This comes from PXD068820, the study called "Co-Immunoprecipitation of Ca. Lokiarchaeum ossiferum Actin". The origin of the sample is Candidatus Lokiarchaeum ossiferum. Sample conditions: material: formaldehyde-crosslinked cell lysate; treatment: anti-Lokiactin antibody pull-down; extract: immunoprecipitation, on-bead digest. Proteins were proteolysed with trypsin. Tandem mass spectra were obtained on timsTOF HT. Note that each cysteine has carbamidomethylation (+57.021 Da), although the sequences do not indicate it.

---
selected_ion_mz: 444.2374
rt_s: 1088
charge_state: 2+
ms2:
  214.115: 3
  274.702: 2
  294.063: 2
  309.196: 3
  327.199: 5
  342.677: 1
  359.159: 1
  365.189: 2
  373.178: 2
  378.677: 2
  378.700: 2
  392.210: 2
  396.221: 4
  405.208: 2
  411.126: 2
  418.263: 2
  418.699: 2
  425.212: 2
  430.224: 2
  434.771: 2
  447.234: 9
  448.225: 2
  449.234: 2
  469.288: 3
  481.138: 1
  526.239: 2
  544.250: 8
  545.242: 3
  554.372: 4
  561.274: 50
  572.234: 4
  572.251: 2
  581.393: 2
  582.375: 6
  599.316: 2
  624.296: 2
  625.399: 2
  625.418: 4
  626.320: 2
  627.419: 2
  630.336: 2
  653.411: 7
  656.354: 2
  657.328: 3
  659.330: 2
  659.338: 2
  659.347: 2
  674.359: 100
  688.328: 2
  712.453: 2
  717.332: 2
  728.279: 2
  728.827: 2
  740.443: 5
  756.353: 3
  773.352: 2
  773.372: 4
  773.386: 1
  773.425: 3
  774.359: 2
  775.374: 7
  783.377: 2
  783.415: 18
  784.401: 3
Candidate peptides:
* NVLNGTNR	0.99
Calculated monoisotopic mass: 886.4621 Da
Mass error: -2.1 ppm
Matched intensity: 57%
Backbone bonds with an ion: 5 of 7
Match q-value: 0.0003
Protein: Transcription regulator TrmB N-terminal domain-containing protein (NEF87_003778, A0ABY6HVX3)
Residues: 139-146
Taxon: Candidatus Lokiarchaeum
Neutral mass: 886.460 Da
Peak identities: b2 at 214.115 | b3-H2O at 309.196 | b3 at 327.199 | y3-NH3 at 373.178 | y7-NH3++ at 378.700 | y4 at 447.234 | y5-NH3 at 544.250 | y5 at 561.274 | b6 at 599.316 | y6-H2O at 656.354 | y6-NH3 at 657.328 | y6 at 674.359 | y7 at 773.425